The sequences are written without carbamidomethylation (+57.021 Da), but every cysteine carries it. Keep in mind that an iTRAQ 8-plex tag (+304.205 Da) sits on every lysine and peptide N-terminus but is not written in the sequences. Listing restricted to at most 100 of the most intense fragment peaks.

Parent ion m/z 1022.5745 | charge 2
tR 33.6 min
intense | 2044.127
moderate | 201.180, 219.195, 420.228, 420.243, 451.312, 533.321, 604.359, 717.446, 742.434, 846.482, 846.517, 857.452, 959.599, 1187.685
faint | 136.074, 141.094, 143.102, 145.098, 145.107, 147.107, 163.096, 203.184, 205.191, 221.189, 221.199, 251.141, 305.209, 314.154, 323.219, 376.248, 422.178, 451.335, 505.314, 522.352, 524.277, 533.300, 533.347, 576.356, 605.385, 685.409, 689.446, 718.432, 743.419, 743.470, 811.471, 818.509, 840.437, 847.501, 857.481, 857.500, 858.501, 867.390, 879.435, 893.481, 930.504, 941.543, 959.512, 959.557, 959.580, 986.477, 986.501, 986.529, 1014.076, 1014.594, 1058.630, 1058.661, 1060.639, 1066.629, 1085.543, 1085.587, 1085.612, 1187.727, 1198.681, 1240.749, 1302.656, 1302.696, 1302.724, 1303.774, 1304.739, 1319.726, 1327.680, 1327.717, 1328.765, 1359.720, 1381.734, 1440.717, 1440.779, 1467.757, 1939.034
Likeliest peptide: DLALELVEN[Deamidated]GYAK (confidence 99%)
Mods: deamidation on N9
Monoisotopic mass: 2043.1349 Da
Mass error: -0.2 ppm
Intensity explained: 62%
Backbone bonds with an ion: 12 of 12
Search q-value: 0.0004
Neutral mass: 2043.134 Da
Order taken from the database: none
Identified fragments:
| m/z | ion |
|---|---|
| 451.312 | y1 |
| 522.352 | y2 |
| 685.409 | y3 |
| 742.434 | y4 |
| 857.481 | y5 |
| 986.501 | y6 |
| 1085.587 | y7 |
| 1198.681 | y8 |
| 1327.717 | y9 |
| 1440.779 | y10 |
| 420.243 | b1 |
| 533.321 | b2 |
| 604.359 | b3 |
| 717.446 | b4 |
| 846.482 | b5 |
| 959.580 | b6 |
| 1058.630 | b7 |
| 1187.685 | b8 |
| 1302.696 | b9 |
| 1359.720 | b10 |
| 840.437 | y5-NH3 |
| 941.543 | b6-H2O |
| 576.356 | a3 |
| 689.446 | a4 |
| 1014.076 | p-NH3 2+ |
| 2044.127 | p |
| 136.074 | imm(Y) |
| 305.209 | tag ion |

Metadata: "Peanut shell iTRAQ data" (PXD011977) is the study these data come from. The sample was sourced from Arachis hypogaea. Sample conditions: run type: fraction series; material: shell; extract: high-pH reversed-phase peptide fraction; itraq channels: mixed treatment conditions. For digestion, trypsin was used. Measured on TripleTOF 5600.